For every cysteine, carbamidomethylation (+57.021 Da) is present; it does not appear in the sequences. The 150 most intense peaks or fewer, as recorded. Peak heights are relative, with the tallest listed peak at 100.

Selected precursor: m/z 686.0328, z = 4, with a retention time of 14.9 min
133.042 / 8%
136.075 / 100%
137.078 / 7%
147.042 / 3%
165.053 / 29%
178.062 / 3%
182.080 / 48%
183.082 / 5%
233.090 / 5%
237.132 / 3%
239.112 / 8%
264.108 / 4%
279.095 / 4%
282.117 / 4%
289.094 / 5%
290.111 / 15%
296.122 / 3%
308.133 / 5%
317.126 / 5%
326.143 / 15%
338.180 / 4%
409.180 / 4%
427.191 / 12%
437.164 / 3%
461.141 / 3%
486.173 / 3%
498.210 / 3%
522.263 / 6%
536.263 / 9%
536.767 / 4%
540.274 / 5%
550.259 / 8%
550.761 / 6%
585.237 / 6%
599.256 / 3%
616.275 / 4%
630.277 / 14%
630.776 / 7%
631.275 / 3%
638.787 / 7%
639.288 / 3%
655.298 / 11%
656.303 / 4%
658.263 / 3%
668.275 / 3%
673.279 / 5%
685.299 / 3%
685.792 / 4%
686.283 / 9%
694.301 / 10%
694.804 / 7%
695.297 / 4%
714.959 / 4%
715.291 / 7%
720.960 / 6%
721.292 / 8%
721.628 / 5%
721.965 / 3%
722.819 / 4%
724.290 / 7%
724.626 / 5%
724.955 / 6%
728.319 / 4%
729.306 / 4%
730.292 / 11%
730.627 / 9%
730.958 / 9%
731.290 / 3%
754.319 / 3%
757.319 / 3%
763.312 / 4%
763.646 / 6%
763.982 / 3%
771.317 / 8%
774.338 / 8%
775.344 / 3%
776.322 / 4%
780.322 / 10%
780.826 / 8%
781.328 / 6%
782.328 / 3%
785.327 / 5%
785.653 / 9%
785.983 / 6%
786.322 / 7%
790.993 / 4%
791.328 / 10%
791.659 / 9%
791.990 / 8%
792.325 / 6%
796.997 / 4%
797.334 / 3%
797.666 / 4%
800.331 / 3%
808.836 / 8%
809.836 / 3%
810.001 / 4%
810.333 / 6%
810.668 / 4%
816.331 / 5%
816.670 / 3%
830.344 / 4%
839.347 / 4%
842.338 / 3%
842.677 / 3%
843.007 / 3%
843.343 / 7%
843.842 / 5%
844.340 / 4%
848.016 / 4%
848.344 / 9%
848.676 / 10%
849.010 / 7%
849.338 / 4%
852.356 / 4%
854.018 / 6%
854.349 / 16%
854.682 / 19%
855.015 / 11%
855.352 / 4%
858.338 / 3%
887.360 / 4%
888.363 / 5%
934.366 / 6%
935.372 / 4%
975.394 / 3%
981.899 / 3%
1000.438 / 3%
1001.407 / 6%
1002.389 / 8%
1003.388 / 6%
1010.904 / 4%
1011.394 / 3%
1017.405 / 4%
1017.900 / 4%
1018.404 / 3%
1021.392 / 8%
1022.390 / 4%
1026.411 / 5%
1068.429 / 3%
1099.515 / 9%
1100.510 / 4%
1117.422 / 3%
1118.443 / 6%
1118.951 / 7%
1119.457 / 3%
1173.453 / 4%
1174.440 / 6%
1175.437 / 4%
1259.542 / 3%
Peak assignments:
- y1 +Y, 182.080
- y2 +N, 296.122
- b3 +STH, 326.143
- b4 +T, 427.191
- b5 +L, 540.274
- b6 +D, 655.298
- b9 +KCG, 1000.438
- b10 +V, 1099.515
- b10++, 550.259
- b11 +C, 1259.542
- b11++, 630.277
- b12++ +Q, 694.301
- b13++ +G, 722.819
- b14++ +D, 780.322
- b15++ +G, 808.836
- b16++ +S, 852.356
- b19++ +SCT, 1026.411
- b20+++ +H, 730.292
- b21+++ +V, 763.312
- b22+++ +T, 796.997
- b24+++ +GN, 854.018
- y2-NH3, 279.095
- y4-NH3, 437.164
- y7-NH3, 774.338
- y8-NH3, 934.366
- y9-NH3, 1021.392
- b3-H2O, 308.133
- b4-H2O, 409.180
- b5-H2O, 522.263
- b14-H2O++, 771.317
- b15-NH3++, 800.331
- b16-H2O++, 843.343
- b17-NH3++, 887.360
- b19-H2O++, 1017.405
- internal HV, 237.132
- internal TH, 239.112
- internal CQ, 289.094
- internal CGV, 317.126
- internal THV, 338.180
- internal CQGD, 461.141
- internal SCTH, 486.173
- internal CTHV, 498.210
- imm. C(cam), 133.042
- imm. Y, 136.075
- imm. Y isotope, 137.078
- y1 isotope, 183.082
- b10++ isotope, 550.761
- b11++ isotope, 630.776
- b11++ 2nd isotope, 631.275
- b6 isotope, 656.303
- b12++ isotope, 694.804
- b20+++ isotope, 730.627
- b20+++ 2nd isotope, 730.958
- b20+++ 3rd isotope, 731.290
- b21+++ isotope, 763.646
- b21+++ 2nd isotope, 763.982
- y7-NH3 isotope, 775.344
- b14++ isotope, 780.826
- b14++ 2nd isotope, 781.328
- b22+++ isotope, 797.334
- b22+++ 2nd isotope, 797.666
- b16-H2O++ isotope, 843.842
- b16-H2O++ 2nd isotope, 844.340
- b24+++ isotope, 854.349
- b24+++ 2nd isotope, 854.682
- b24+++ 3rd isotope, 855.015
- y8-NH3 isotope, 935.372
- b19-H2O++ isotope, 1017.900
- b19-H2O++ 2nd isotope, 1018.404
- y9-NH3 isotope, 1022.390
- b10 isotope, 1100.510
ID: STHTLDKCGVCQGDGSSCTHVTGNY
Posterior probability: 0.99
Modified residues: only the fixed ones
Theoretical neutral mass: 2740.1276 Da
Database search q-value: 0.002
Organism: Mus musculus
Order not fixed by the main ion series: S1-H3, K7-G9, S17-T19

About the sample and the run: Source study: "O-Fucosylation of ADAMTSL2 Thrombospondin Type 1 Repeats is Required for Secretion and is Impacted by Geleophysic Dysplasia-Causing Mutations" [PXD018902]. The sample comes from Mus musculus. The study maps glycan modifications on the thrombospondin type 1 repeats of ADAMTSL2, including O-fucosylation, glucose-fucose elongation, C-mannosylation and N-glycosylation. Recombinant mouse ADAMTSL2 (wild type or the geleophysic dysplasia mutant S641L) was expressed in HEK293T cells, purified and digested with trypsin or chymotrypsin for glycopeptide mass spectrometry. The sample: strain: HEK293T (expression host); material: purified recombinant ADAMTSL2-Myc-6xHis protein. Protease: chymotrypsin. Recorded with HCD fragmentation (instrument: Q Exactive).